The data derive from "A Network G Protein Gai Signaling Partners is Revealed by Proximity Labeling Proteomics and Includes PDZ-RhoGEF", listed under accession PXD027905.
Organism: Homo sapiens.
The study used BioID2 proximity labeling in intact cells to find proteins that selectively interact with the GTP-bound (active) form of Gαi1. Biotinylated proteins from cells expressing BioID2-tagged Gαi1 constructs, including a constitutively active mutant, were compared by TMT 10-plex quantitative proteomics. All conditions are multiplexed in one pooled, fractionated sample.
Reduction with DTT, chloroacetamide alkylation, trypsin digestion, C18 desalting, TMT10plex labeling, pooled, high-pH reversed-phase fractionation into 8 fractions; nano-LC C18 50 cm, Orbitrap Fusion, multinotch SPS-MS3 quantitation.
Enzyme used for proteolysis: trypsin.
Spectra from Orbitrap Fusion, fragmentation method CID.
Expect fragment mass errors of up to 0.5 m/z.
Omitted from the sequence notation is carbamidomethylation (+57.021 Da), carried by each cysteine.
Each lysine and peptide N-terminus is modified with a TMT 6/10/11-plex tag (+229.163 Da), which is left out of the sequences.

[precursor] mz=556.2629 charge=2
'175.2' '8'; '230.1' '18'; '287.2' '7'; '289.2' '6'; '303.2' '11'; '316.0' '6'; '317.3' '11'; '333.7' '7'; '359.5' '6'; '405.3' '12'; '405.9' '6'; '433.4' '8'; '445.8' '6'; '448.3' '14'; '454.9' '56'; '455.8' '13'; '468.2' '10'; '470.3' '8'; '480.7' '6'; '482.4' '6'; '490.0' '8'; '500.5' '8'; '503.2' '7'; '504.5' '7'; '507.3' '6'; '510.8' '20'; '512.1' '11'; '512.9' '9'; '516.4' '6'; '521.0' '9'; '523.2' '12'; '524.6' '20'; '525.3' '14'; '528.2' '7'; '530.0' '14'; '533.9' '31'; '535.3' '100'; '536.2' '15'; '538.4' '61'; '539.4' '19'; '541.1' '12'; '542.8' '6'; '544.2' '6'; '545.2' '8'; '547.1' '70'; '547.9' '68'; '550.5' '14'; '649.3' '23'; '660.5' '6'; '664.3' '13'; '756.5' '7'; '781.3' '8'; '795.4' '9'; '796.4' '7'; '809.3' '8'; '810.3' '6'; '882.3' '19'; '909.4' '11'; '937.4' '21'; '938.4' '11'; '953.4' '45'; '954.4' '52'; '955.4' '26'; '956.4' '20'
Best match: SMSNCQR (prob. 98%)
Formula: C39[13C]4H75N14[15N]O15S2; Calculated monoisotopic mass: 1110.5113 Da; Precursor error: -0.1 ppm; Matched intensity: 31%; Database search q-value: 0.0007; From protein: Partner and localizer of BRCA2 (PALB2, Q86YC2); Protein positions: 415-421; Measured neutral mass: 1110.511 Da; Order not shown by the fragments: none
Labelled peaks:
'175.2' '8' <y1>; '230.1' '18' <n/a>; '287.2' '7' <n/a>; '289.2' '6' <n/a>; '303.2' '11' <y2>; '316.0' '6' <n/a>; '317.3' '11' <b1>; '333.7' '7' <n/a>; '359.5' '6' <n/a>; '405.3' '12' <n/a>; '405.9' '6' <n/a>; '433.4' '8' <n/a>; '445.8' '6' <n/a>; '448.3' '14' <b2>; '454.9' '56' <n/a>; '455.8' '13' <n/a>; '468.2' '10' <n/a>; '470.3' '8' <n/a>; '480.7' '6' <n/a>; '482.4' '6' <n/a>; '490.0' '8' <n/a>; '500.5' '8' <n/a>; '503.2' '7' <n/a>; '504.5' '7' <n/a>; '507.3' '6' <a3>; '510.8' '20' <n/a>; '512.1' '11' <n/a>; '512.9' '9' <n/a>; '516.4' '6' <n/a>; '521.0' '9' <n/a>; '523.2' '12' <n/a>; '524.6' '20' <n/a>; '525.3' '14' <n/a>; '528.2' '7' <n/a>; '530.0' '14' <n/a>; '533.9' '31' <n/a>; '535.3' '100' <b3>; '536.2' '15' <b3 M+1>; '538.4' '61' <n/a>; '539.4' '19' <n/a>; '541.1' '12' <n/a>; '542.8' '6' <n/a>; '544.2' '6' <n/a>; '545.2' '8' <n/a>; '547.1' '70' <prec-H2O++>; '547.9' '68' <n/a>; '550.5' '14' <n/a>; '649.3' '23' <b4>; '660.5' '6' <n/a>; '664.3' '13' <y5>; '756.5' '7' <n/a>; '781.3' '8' <a5>; '795.4' '9' <y6>; '796.4' '7' <n/a>; '809.3' '8' <b5>; '810.3' '6' <n/a>; '882.3' '19' <n/a>; '909.4' '11' <a6>; '937.4' '21' <b6>; '938.4' '11' <b6 M+1>; '953.4' '45' <n/a>; '954.4' '52' <n/a>; '955.4' '26' <n/a>; '956.4' '20' <n/a>